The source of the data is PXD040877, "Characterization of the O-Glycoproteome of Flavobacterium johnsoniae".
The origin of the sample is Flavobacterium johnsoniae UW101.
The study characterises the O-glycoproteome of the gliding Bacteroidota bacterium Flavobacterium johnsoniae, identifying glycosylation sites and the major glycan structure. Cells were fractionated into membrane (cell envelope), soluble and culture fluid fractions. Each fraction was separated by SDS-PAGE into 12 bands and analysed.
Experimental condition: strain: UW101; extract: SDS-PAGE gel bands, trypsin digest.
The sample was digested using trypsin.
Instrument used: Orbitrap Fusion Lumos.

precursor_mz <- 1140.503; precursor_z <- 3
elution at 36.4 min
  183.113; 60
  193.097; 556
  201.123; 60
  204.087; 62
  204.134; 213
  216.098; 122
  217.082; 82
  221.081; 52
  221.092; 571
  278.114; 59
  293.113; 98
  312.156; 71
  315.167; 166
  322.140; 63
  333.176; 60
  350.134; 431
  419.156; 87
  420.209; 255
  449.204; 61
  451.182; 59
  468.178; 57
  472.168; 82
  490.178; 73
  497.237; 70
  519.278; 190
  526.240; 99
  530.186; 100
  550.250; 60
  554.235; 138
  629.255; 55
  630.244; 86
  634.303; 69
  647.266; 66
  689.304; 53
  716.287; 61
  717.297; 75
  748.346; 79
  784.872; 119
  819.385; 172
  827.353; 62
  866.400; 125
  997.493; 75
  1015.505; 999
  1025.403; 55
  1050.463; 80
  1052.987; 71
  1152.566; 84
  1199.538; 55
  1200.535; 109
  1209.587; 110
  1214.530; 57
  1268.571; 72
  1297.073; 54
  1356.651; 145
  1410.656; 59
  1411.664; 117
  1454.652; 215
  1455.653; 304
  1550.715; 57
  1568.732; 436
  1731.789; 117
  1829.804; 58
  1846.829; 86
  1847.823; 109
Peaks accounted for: [(204.134, "y2 +GK"), (333.176, "y3 +E"), (420.209, "y4 +S"), (519.278, "y5 +V"), (634.303, "y6 +D"), (748.346, "y7 +N"), (819.385, "y8 +A"), (1015.505, "y10 +PV"), (1152.566, "y11 +H"), (1209.587, "y12 +G"), (1356.651, "y13 +F"), (1568.732, "y15 +PD"), (784.872, "y15^2"), (1731.789, "y16 +Y"), (866.400, "y16^2"), (1846.829, "y17 +D"), (1268.571, "y24^2"), (1297.073, "y25^2 +G"), (221.092, "b2 +GY"), (350.134, "b3 +E"), (449.204, "b4 +V"), (550.250, "b5 +T"), (827.353, "b7 +NY"), (315.167, "y3-H2O"), (997.493, "y10-H2O"), (1454.652, "y14-NH3"), (1550.715, "y15-H2O"), (1829.804, "y17-NH3"), (647.266, "b6-NH3"), (193.097, "a2"), (322.140, "a3"), (183.113, "int VT-H2O"), (201.123, "int VT"), (216.098, "int TN"), (217.082, "int TD"), (278.114, "int NY"), (293.113, "int YE"), (497.237, "int PVAND"), (554.235, "int PDFGH"), (1455.653, "y14-NH3 13C"), (1847.823, "y17 13C")]
Assignment: GYEVTNYGTDTDASVDYPDFGHPVANDVSEGK
Estimated probability: 0.99
Could also be: none close
PTMs: none; Elemental formula: C148H211N37O57; Share of listed intensity explained: 81%; Bonds covered: 20 of 31; Protein: Sugar-phosphate isomerase, RpiB/LacA/LacB family (Fjoh_1019, A5FL61); Residues the ladder does not order: G1-Y2, N6-Y7, T9-V15, P18-D19, P23-V24, G31-K32